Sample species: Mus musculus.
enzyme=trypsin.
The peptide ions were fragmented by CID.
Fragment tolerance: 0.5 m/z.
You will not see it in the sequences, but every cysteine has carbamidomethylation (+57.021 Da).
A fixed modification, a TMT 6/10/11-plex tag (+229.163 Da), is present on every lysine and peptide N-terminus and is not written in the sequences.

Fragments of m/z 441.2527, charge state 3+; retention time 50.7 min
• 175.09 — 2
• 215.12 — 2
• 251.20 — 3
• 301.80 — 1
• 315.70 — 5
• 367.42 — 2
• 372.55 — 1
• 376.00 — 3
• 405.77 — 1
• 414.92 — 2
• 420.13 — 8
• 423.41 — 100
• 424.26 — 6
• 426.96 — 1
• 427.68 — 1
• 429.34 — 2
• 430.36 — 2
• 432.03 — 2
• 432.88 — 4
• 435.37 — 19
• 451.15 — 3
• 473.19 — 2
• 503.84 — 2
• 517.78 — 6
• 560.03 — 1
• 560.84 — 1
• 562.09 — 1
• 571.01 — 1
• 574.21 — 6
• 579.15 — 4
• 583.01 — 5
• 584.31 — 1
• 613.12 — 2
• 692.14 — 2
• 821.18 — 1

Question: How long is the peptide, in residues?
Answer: 8 residues.

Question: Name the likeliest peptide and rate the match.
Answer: RDELQYLR
Confidence in the match: 99%
Also possible: none

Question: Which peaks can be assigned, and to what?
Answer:
ion	m/z
precursor-18^3	435.37
b(7)^2	574.21
b(6)^2	517.78
b(3)^2	315.70
y(4)	579.15
b(2)^2	251.20
y(3)	451.15
b(3)-17	613.12
y(1)	175.09

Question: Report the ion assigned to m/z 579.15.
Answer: The peak at m/z 579.15 is the ion y(4), which here means the last 4 residues (QYLR), charge 1+.

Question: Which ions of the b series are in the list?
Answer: b2, b3, b6 and b7.